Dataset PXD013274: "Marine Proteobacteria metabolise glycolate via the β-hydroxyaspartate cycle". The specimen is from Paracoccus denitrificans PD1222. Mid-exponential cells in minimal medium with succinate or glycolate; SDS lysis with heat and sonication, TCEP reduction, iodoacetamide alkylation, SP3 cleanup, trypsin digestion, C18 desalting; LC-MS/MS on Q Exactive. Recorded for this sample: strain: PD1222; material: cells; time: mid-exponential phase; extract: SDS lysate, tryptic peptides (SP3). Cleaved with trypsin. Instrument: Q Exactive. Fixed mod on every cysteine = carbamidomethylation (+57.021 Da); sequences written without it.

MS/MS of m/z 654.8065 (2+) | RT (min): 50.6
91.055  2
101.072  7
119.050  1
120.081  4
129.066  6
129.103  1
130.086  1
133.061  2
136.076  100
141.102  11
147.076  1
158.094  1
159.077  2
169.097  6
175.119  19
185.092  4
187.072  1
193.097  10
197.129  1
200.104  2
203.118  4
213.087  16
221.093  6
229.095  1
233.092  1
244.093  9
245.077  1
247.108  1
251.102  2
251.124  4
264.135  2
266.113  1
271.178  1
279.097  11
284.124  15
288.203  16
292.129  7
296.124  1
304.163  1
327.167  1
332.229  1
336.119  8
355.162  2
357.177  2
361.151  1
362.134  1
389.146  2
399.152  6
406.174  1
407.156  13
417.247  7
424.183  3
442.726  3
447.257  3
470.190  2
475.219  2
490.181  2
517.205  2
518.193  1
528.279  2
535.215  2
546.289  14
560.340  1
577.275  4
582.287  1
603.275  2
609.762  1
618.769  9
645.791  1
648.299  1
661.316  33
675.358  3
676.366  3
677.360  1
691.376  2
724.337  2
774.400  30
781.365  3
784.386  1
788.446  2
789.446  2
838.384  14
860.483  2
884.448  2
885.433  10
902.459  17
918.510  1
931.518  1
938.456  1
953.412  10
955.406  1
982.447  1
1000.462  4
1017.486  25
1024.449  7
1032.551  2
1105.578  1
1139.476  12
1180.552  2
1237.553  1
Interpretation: AGYDQLDEELR, 0.99
PTMs: none
Elemental formula: C55H85N15O22
Precursor error: -0.7 ppm
Share of listed intensity explained: 64%
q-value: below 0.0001
Taxon: Paracoccus denitrificans
Neutral mass: 1307.598 Da
Ions assigned:
136.076 immonium Y
661.316 y5
774.400 y6
1017.486 y8
175.119 y1
902.459 y7
288.203 y2
546.289 y4
407.156 b4
279.097 int YD
885.433 y7-NH3
193.097 int GY-CO
244.093 int DQ
336.119 int GYD
101.072 a2
417.247 y3
292.129 b3
129.066 b2
221.093 int GY
1000.462 y8-NH3
442.726 y7-H2O 2+
389.146 b4-H2O
884.448 y7-H2O
535.215 b5
528.279 y4-H2O
251.102 int YD-CO
357.177 int DQL
1180.552 y9
517.205 b5-H2O
264.135 a3
518.193 b5-NH3
271.178 y2-NH3
158.094 y1-NH3
245.077 int DE
648.299 b6
Probable co-eluting peptide: APDADGGFSWER, charge 2, m/z 654.29; its peaks: b2 169.097, b3 284.124, y2 304.163, b4 355.162, b5 470.190, y4 577.275, y5 724.337, y6 781.365, y7 838.384, y8 953.412, y9 1024.449, y10 1139.476